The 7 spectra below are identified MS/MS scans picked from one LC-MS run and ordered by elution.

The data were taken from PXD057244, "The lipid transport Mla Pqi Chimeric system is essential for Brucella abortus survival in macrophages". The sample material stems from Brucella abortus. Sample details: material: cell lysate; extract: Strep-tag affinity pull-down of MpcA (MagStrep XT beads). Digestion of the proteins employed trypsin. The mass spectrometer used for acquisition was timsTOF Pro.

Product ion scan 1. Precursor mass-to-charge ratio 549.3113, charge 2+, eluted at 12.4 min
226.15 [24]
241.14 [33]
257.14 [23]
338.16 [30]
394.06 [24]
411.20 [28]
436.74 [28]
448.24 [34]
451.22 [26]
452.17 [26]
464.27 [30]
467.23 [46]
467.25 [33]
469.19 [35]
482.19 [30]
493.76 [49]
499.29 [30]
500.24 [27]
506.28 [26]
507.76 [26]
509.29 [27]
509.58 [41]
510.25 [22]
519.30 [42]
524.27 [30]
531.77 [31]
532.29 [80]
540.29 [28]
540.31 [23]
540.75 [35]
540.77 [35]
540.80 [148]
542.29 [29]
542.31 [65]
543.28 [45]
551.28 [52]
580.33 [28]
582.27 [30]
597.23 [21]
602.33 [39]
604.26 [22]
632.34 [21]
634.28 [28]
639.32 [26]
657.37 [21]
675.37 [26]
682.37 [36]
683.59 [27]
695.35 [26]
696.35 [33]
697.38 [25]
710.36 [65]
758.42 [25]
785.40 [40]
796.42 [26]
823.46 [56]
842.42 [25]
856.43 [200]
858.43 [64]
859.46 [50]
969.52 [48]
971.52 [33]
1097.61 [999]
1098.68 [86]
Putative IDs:
* KLAEHMLQK (near certain, 99%)
Monoisotopic mass: 1096.6063 Da | Intensity explained: 48% | Residues the ladder does not order: E4-H5, Q8-K9
Annotated peaks:
m/z 1097.61: precursor
m/z 856.43: y7
m/z 540.80: precursor-NH3^2
m/z 710.36: b6
m/z 823.46: b7
m/z 969.52: y8
m/z 519.30: y4
m/z 785.40: y6
m/z 467.25: b8-H2O^2
m/z 639.32: y5-NH3
m/z 540.31: precursor-H2O^2

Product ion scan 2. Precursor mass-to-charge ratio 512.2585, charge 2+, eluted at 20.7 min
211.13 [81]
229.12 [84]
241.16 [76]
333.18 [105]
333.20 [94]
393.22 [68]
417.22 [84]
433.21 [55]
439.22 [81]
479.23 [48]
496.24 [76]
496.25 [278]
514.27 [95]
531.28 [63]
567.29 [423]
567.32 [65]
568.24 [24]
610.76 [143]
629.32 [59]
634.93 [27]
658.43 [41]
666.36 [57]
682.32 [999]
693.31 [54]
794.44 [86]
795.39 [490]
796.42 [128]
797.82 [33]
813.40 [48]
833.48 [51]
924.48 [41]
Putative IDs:
* EVLDAYASR (near certain, 99%)
Monoisotopic mass: 1022.5033 Da | Intensity explained: 62% | Residues the ladder does not order: E1-V2, A7-R9
Annotated peaks:
m/z 682.32: y6
m/z 795.39: y7
m/z 567.29: y5
m/z 496.25: y4
m/z 333.18: y3
m/z 229.12: b2
m/z 439.22: b4-H2O
m/z 479.23: y4-NH3

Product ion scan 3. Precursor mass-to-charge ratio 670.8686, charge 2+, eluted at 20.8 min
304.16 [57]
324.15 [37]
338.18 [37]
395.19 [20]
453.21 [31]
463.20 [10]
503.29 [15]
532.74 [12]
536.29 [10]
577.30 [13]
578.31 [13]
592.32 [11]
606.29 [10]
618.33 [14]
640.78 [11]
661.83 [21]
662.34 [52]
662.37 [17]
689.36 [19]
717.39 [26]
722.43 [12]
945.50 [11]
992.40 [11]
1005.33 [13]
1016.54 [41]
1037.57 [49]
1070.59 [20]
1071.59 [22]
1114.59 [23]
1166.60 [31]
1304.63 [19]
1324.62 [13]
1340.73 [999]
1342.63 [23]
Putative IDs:
* NRPQIIISDER (very likely, 90%)
Monoisotopic mass: 1339.7208 Da | Intensity explained: 73% | Residues the ladder does not order: N1-R2, P3-I6, I7-D9
Annotated peaks:
m/z 1340.73: precursor
m/z 304.16: y2
m/z 662.34: precursor-NH3^2
m/z 1037.57: b9
m/z 1166.60: b10
m/z 1071.59: y9 isotope
m/z 1070.59: y9
m/z 722.43: b6
m/z 592.32: b5-NH3
Looks chimeric with: WHADIVDEARK/2 at m/z 670.34, with b2 324.15, y4 503.29, y6 717.39, y8 945.50, y9 1016.54

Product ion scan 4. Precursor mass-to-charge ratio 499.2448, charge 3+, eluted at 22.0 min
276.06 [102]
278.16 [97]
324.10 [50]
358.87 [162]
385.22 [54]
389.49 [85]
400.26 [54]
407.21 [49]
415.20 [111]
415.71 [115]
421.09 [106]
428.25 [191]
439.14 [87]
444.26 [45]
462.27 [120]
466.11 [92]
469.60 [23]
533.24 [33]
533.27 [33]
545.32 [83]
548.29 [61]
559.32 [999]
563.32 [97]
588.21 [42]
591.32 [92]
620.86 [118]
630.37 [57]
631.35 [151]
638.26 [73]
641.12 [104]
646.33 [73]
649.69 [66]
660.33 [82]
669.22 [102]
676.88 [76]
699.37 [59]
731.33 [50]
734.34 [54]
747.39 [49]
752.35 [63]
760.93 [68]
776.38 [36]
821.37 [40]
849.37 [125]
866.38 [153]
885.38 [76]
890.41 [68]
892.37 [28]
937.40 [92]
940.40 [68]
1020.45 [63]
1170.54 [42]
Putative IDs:
* KDALYC[Carbamidomethyl]DAPSSIR (very likely, 90%)
Monoisotopic mass: 1494.7137 Da | Intensity explained: 38% | Residues the ladder does not order: K1-L4, C6-D7, S10-R13
Annotated peaks:
m/z 559.32: y5
m/z 428.25: b4
m/z 866.38: b7
m/z 462.27: y4
m/z 563.32: a5
m/z 591.32: b5
m/z 937.40: b8
m/z 630.37: y6
m/z 400.26: a4
m/z 444.26: y4-H2O

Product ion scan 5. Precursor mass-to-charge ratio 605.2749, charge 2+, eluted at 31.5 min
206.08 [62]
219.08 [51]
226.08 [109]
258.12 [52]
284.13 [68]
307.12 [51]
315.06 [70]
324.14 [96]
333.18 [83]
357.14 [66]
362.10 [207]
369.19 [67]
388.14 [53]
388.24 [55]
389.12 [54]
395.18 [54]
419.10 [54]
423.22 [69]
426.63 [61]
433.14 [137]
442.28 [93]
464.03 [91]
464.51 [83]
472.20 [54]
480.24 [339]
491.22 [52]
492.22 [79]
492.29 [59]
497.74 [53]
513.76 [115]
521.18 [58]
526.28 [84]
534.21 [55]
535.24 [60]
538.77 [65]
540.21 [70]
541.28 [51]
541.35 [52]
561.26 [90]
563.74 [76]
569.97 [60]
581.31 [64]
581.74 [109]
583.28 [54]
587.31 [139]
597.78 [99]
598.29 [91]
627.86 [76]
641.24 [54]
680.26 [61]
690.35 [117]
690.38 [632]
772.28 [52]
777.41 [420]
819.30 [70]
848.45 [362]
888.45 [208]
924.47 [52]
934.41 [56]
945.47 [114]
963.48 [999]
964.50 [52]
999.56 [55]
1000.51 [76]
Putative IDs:
* DMDASPIGFEK (near certain, 99%)
Monoisotopic mass: 1208.5383 Da | Intensity explained: 47% | Residues the ladder does not order: D1-M2, P6-I7, E10-K11
Annotated peaks:
m/z 963.48: y9
m/z 690.38: y6
m/z 777.41: y7
m/z 848.45: y8
m/z 480.24: y4
m/z 362.10: b3
m/z 433.14: b4
m/z 945.47: y9-H2O
m/z 423.22: y3
m/z 538.77: y10-H2O^2
m/z 934.41: b9
m/z 219.08: a2

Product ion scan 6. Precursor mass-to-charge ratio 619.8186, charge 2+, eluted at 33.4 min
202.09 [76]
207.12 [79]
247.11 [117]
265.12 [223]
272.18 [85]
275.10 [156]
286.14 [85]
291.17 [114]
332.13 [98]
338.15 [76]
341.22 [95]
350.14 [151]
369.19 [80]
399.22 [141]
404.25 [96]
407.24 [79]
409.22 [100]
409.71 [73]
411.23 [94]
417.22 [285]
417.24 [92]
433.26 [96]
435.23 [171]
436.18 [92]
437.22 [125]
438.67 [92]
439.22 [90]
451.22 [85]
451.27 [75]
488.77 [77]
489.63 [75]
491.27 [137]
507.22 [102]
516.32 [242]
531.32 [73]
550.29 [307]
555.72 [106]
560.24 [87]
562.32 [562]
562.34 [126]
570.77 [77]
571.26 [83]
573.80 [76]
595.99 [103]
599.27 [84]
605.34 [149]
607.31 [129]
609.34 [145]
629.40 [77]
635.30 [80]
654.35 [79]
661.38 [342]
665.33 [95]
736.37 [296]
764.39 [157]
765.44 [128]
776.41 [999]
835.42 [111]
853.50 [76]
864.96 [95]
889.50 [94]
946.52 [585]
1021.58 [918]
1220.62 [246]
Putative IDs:
* EYGIDVASISGK (near certain, 99%)
Monoisotopic mass: 1237.6190 Da | Intensity explained: 37% | Residues the ladder does not order: E1-Y2, S10-K12
Annotated peaks:
m/z 776.41: y8
m/z 946.52: y10
m/z 562.32: y6
m/z 661.38: y7
m/z 265.12: a2
m/z 275.10: b2-H2O
m/z 350.14: b3
m/z 399.22: int IDVA
m/z 491.27: y5
m/z 291.17: y3
m/z 332.13: b3-H2O
m/z 404.25: y4
m/z 889.50: y9
m/z 560.24: b5-H2O
Looks chimeric with: AHEVIDAVPASHIVLER/3 at m/z 619.34, with b3 338.15, y3 417.24, b4 437.22, y4 516.32, y5 629.40, y9 1021.58

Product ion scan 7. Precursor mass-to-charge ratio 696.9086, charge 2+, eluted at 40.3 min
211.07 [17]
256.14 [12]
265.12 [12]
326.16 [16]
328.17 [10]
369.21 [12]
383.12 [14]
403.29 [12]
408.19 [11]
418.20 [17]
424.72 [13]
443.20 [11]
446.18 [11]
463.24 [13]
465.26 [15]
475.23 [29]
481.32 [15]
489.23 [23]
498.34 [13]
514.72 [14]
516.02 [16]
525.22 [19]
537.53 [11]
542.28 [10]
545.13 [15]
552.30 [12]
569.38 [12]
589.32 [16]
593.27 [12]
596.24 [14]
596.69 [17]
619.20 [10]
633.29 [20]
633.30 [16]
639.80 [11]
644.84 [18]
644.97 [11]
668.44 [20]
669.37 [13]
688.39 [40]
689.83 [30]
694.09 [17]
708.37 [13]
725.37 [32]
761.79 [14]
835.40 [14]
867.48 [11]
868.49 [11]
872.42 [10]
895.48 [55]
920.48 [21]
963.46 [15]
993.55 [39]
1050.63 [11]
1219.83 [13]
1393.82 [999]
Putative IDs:
* RWPAVDVAPLIR (very likely, 90%)
Monoisotopic mass: 1391.8038 Da | Intensity explained: 11% | Residues the ladder does not order: R1-W2, P3-D6, P9-R12
Annotated peaks:
m/z 895.48: b8
m/z 688.39: precursor-NH3^2
m/z 725.37: b6
m/z 668.44: y6
m/z 326.16: b2-NH3
m/z 481.32: y4-NH3
m/z 498.34: y4
m/z 569.38: y5
m/z 1050.63: y10